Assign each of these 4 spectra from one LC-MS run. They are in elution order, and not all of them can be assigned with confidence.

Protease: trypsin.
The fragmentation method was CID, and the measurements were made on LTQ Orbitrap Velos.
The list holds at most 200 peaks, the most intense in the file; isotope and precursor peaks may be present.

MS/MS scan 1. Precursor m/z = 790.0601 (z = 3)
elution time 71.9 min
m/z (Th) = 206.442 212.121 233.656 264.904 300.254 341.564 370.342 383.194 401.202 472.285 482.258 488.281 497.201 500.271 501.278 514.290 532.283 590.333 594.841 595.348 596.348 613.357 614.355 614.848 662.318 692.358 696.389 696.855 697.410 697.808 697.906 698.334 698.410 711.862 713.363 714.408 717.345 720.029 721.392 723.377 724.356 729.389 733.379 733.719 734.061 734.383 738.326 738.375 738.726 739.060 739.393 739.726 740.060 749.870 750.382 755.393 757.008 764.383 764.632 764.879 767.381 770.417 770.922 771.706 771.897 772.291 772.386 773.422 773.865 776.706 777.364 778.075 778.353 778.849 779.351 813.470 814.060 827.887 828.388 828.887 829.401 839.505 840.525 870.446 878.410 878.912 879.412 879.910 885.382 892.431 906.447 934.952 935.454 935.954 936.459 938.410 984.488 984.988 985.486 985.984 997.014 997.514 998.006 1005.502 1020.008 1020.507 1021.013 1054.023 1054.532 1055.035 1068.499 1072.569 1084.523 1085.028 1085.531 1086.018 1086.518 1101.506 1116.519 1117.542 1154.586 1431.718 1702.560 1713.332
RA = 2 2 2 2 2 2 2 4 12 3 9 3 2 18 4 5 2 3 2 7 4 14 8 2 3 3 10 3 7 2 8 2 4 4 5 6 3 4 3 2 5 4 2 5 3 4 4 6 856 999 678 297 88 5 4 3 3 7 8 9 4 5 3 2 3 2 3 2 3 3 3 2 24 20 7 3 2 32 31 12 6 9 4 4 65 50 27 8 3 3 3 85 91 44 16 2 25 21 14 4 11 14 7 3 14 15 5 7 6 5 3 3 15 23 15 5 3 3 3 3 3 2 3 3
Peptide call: VTEAVITVPAYFNDAQ[Deamidated]RQ[Deamidated]DTK
Confidence: 40%
Alternatives: VTEAVITVPAYFN[Deamidated]DAQRQ[Deamidated]DTK (confidence 20%); VTEAVITVPAYFN[Deamidated]DAQ[Deamidated]RQDTK (confidence 20%); anything else (confidence 20%)
Ions assigned, assuming the first:
383.194 → b4-H2O
401.202 → b4
482.258 → b5-H2O
500.271 → b5
501.278 → b5 isotope
595.348 → b6-H2O
596.348 → b6-H2O isotope
613.357 → b6
614.355 → b6 isotope
696.389 → b7-H2O
714.408 → b7
777.364 → y6
778.353 → y13^2
778.849 → y13^2 isotope
779.351 → y13^2 2nd isotope
813.470 → b8
827.887 → y14^2
828.388 → y14^2 isotope
828.887 → y14^2 2nd isotope
878.410 → y15^2
878.912 → y15^2 isotope
879.412 → y15^2 2nd isotope
879.910 → y15^2 3rd isotope
934.952 → y16^2
935.454 → y16^2 isotope
935.954 → y16^2 2nd isotope
936.459 → y16^2 3rd isotope
984.488 → y17^2
984.988 → y17^2 isotope
985.486 → y17^2 2nd isotope
985.984 → y17^2 3rd isotope
1020.008 → y18^2
1020.507 → y18^2 isotope
1021.013 → y18^2 2nd isotope
1084.523 → y19^2
1085.028 → y19^2 isotope
1085.531 → y19^2 2nd isotope

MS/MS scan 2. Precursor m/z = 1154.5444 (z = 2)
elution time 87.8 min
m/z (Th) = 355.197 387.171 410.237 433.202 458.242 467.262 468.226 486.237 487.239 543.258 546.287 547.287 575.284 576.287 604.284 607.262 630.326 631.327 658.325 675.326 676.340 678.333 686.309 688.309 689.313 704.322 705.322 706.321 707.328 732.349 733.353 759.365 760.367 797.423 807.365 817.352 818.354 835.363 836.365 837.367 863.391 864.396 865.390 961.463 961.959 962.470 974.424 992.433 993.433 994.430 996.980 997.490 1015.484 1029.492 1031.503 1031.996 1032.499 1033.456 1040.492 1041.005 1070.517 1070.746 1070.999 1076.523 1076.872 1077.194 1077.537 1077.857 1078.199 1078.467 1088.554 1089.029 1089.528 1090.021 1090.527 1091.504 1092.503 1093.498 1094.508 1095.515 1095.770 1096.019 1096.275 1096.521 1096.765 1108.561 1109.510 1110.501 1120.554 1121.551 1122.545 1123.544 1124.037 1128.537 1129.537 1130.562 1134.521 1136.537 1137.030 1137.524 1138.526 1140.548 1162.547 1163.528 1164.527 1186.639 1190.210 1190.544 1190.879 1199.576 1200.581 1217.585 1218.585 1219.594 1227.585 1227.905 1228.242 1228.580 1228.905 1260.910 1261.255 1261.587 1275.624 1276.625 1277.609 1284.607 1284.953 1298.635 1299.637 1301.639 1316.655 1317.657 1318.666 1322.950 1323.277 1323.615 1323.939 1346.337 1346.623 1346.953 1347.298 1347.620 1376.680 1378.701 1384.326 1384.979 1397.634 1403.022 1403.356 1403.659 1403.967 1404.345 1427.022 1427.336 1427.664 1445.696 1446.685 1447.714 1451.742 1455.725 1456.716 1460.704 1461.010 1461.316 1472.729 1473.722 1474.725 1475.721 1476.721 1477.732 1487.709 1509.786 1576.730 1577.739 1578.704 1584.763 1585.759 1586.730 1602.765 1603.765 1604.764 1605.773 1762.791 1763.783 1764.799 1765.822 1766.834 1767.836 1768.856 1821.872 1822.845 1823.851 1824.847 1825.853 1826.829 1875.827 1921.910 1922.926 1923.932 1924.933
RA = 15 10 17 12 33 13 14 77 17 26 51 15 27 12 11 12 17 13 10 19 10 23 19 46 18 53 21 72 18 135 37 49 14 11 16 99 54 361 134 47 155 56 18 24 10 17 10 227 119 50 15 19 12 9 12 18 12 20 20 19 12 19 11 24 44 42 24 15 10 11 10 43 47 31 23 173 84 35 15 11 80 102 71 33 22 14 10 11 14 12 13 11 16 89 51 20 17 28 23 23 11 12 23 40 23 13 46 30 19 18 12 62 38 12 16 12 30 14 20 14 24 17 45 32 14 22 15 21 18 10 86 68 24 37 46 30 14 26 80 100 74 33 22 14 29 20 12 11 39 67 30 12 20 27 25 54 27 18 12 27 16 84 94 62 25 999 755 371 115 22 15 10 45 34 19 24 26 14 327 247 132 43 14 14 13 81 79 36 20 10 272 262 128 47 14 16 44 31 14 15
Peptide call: MPSAVGYQ[Deamidated]PTLAEEMGVLQ[Deamidated]ER
Confidence: 99%
Modifications: deamidation on Q8 and deamidation on Q19
Precursor mass error: -0.9 ppm
Backbone bonds with an ion: 15 of 20
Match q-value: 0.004
Ions assigned:
355.197 → int. PSAV
387.171 → b4
433.202 → y3
458.242 → a5
468.226 → b5-H2O
486.237 → b5
487.239 → b5 isotope
543.258 → b6
546.287 → y4
547.287 → y4 isotope
575.284 → int. PSAVGY
576.287 → int. PSAVGY isotope
688.309 → b7-H2O
689.313 → b7-H2O isotope
706.321 → b7
707.328 → b7 isotope
807.365 → a8
817.352 → b8-H2O
818.354 → b8-H2O isotope
835.363 → b8
836.365 → b8 isotope
837.367 → b8 2nd isotope
961.463 → y17^2
961.959 → y17^2 isotope
996.980 → y18^2
997.490 → y18^2 isotope
1033.456 → b10
1040.492 → y19^2
1089.029 → y20^2
1089.528 → y20^2 isotope
1090.021 → y20^2 2nd isotope
1090.527 → y20^2 3rd isotope
1091.504 → y9
1092.503 → y9 isotope
1093.498 → y9 2nd isotope
1094.508 → y9 3rd isotope
1128.537 → b11-H2O
1129.537 → b11-H2O isotope
1162.547 → y10
1199.576 → b12-H2O
1200.581 → b12-H2O isotope
1217.585 → b12
1218.585 → b12 isotope
1219.594 → b12 2nd isotope
1275.624 → y11
1276.625 → y11 isotope
1346.623 → b13
1347.620 → b13 isotope
1376.680 → y12
1455.725 → y13-H2O
1456.716 → y13-H2O isotope
1473.722 → y13
1474.725 → y13 isotope
1475.721 → y13 2nd isotope
1476.721 → y13 3rd isotope
1584.763 → y14-H2O
1585.759 → y14-H2O isotope
1602.765 → y14
1603.765 → y14 isotope
1604.764 → y14 2nd isotope
1605.773 → y14 3rd isotope
1762.791 → b17
1763.783 → b17 isotope
1764.799 → b17 2nd isotope
1765.822 → y15
1766.834 → y15 isotope
1767.836 → y15 2nd isotope
1822.845 → y16
1823.851 → y16 isotope
1824.847 → y16 2nd isotope
1825.853 → y16 3rd isotope
1921.910 → y17
1922.926 → y17 isotope
1923.932 → y17 2nd isotope
1924.933 → y17 3rd isotope

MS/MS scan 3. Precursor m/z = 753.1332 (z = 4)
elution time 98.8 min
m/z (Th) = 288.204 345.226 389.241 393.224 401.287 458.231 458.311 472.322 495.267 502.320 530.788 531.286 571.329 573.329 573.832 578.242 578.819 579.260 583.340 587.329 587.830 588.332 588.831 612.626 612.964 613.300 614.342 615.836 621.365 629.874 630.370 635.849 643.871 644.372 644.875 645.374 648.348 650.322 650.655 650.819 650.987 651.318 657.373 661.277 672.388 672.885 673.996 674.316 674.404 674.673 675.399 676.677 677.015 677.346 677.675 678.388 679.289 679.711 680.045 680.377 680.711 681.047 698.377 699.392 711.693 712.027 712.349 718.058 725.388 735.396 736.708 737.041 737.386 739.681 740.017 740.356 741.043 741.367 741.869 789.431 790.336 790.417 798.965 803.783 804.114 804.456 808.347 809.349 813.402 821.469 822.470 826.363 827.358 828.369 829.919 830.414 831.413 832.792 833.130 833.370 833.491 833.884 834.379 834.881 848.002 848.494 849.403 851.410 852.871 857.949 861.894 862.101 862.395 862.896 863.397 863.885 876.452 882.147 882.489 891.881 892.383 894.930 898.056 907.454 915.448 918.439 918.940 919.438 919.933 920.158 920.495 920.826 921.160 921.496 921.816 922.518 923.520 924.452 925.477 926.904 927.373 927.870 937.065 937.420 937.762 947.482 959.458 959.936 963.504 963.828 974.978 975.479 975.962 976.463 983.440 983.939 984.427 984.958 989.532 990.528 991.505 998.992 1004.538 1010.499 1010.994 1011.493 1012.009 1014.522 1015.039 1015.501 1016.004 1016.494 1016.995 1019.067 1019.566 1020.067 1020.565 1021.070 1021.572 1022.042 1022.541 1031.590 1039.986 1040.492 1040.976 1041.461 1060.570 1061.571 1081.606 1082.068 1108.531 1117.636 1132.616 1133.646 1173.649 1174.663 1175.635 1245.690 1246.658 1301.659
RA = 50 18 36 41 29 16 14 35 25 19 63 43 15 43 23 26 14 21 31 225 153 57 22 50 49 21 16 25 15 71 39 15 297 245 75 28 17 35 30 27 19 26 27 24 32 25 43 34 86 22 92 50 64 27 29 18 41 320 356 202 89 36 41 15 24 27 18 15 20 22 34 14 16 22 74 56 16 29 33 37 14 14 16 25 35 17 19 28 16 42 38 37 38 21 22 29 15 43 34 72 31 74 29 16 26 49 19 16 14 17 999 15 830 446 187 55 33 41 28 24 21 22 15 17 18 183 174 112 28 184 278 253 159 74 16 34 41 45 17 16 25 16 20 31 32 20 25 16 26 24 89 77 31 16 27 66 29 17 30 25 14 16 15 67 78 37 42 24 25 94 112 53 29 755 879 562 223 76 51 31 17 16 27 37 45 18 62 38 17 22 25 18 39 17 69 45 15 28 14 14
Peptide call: unknown

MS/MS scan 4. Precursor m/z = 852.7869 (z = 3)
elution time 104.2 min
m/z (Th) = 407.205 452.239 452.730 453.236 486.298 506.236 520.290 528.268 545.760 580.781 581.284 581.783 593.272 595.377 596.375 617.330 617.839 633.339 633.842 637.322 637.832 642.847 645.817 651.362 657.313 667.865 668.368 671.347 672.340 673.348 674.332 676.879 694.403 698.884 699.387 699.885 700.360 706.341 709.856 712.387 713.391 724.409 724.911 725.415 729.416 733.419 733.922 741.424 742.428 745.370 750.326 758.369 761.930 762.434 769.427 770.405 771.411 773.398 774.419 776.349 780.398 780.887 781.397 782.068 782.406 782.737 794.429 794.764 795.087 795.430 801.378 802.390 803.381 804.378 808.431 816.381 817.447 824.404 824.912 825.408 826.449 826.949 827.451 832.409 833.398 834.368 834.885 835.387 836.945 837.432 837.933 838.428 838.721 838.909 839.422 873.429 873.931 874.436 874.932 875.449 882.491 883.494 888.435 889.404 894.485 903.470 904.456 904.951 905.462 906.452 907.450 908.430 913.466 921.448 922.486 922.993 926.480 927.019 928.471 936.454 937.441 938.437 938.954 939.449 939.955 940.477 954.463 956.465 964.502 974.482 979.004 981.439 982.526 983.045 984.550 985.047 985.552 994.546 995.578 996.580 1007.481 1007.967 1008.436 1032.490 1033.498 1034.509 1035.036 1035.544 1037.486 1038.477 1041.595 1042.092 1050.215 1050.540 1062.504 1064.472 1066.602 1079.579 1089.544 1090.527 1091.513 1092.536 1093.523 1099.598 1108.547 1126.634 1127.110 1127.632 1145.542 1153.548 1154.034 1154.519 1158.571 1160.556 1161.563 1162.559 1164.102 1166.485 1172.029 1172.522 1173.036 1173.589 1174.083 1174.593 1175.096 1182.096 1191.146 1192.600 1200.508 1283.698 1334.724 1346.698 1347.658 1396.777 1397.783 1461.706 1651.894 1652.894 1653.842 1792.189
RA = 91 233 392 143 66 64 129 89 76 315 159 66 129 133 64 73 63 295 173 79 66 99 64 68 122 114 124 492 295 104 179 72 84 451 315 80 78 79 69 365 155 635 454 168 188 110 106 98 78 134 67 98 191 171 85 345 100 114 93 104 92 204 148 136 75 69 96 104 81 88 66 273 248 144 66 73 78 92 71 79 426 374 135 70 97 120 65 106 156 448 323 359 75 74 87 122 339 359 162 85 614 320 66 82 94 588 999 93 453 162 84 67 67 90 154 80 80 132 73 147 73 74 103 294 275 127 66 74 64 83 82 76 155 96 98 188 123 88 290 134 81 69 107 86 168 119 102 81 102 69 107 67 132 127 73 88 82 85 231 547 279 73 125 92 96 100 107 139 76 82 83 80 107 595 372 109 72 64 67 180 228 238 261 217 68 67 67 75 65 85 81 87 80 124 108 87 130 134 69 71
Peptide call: VELGEAIGIIAAQSIGEPGTQ[Deamidated]LTMR isolated at M+1
Confidence: 90%
Modifications: deamidation on Q21
Backbone bonds with an ion: 13 of 24
Ions assigned:
407.205 → y3
452.730 → y8^2
453.236 → y8^2 isotope
520.290 → y4
528.268 → b5
545.760 → y10^2
645.817 → y12^2
709.856 → y13^2
712.387 → b7
713.391 → b7 isotope
745.370 → y14^2
780.887 → y15^2
837.432 → y16^2
837.933 → y16^2 isotope
838.428 → y16^2 2nd isotope
882.491 → b9
883.494 → b9 isotope
904.456 → y8
905.462 → y8 isotope
913.466 → y18-H2O^2
922.486 → y18^2
922.993 → y18^2 isotope
995.578 → b10
996.580 → b10 isotope
1033.498 → y9
1034.509 → y9 isotope
1066.602 → b11
1090.527 → y10
1164.102 → y23^2
1334.724 → b14-H2O
1651.894 → b17
1652.894 → b17 isotope